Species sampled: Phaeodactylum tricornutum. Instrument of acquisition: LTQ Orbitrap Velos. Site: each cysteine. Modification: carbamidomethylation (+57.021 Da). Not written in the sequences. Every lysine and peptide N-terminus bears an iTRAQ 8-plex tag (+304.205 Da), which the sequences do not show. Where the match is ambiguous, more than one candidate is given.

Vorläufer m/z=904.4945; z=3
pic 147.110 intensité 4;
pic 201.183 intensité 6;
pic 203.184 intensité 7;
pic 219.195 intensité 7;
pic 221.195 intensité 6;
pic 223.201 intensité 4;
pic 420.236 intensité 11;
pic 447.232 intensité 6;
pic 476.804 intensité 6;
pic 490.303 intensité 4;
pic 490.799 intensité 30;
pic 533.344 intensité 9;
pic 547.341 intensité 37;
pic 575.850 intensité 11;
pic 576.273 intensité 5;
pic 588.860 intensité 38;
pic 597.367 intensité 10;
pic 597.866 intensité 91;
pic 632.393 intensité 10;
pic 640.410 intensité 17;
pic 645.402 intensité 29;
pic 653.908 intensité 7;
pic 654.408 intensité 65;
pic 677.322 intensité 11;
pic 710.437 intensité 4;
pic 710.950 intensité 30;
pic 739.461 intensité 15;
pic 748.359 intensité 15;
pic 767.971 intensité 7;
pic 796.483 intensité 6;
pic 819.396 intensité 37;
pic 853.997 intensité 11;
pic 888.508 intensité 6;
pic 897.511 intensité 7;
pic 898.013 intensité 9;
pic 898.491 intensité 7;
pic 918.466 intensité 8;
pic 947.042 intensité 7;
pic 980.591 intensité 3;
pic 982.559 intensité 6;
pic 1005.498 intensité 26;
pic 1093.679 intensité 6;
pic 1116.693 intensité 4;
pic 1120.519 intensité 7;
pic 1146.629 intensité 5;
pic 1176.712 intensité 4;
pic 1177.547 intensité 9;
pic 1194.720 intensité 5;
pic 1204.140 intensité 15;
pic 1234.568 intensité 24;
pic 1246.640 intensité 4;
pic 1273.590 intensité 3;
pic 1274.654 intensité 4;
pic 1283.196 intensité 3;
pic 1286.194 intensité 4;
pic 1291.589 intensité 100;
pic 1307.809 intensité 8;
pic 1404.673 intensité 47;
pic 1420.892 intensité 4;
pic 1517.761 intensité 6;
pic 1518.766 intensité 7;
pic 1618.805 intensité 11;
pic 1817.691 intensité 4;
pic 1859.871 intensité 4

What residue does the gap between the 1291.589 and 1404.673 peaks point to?
Subtraction gives 113.084, which matches the residue mass of leucine or isoleucine (L/I) (113.084).

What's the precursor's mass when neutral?
2710.462 Da, obtained as 3 × (m/z − 1.00728).

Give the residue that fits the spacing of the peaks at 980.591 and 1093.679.
Subtraction gives 113.088, which matches the residue mass of leucine or isoleucine (L/I) (113.084).

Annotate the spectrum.
y4 = 447.232; y5 = 576.273; y6 = 677.322; y7 = 748.359; y8 = 819.396; y9 = 918.466; y10 = 1005.498; y11 = 1120.519; y12 = 1177.547; y13 = 1234.568; y14 = 1291.589; y15 = 1404.673; y16 = 1517.761; y17 = 1618.805; y21^2+ = 1146.629; b1 = 420.236; b4 = 980.591; b4^2+ = 490.799; b5 = 1093.679; b5^2+ = 547.341; b6 = 1194.720; b6^2+ = 597.866; b7 = 1307.809; b7^2+ = 654.408; b8 = 1420.892; b8^2+ = 710.950; b9^2+ = 739.461; b10^2+ = 767.971; b11^2+ = 796.483; b12^2+ = 853.997; b13^2+ = 897.511; b14^2+ = 947.042; b15^2+ = 982.559; y14-H2O = 1273.590; b6-H2O = 1176.712; b6-H2O^2+ = 588.860; b7-H2O^2+ = 645.402; b13-H2O^2+ = 888.508; precursor-H2O^3+ = 898.491; b13^2+ isotope = 898.013; y16 isotope = 1518.766

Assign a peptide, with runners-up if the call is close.
DKGAITIIGGGDSVAATEQSGR
Confidence: almost certain
Alternative assignments: n/a